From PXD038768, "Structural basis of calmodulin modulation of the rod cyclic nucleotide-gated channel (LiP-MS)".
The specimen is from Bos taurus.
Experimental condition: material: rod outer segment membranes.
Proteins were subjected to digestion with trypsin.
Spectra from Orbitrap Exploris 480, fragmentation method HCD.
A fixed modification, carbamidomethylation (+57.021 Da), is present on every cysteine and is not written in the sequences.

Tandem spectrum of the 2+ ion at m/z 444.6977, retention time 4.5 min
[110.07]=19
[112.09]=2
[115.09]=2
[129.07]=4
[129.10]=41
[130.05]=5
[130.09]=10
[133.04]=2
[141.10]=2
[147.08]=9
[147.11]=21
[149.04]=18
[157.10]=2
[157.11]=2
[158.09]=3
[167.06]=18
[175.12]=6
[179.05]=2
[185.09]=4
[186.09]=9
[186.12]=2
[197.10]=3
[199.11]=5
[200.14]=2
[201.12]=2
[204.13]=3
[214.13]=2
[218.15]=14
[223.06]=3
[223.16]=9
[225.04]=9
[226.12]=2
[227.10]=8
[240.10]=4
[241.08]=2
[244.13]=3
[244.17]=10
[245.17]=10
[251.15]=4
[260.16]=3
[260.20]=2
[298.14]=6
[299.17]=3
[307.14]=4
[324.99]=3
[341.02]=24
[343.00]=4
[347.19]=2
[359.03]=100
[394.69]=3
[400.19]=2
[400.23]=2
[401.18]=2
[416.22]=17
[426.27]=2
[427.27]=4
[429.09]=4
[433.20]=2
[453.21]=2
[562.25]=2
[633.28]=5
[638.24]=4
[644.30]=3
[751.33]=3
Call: HISDECK
P(correct): 65%
Alternatives: none
Explained peaks: immonium H at 110.07 | y1-H2O at 129.10 | y1-NH3 at 130.09 | immonium C(cam) at 133.04 | y1 at 147.11 | a2 at 223.16 | b2 at 251.15 | y2 at 307.14 | b4 at 453.21 | y5 at 638.24 | y6 at 751.33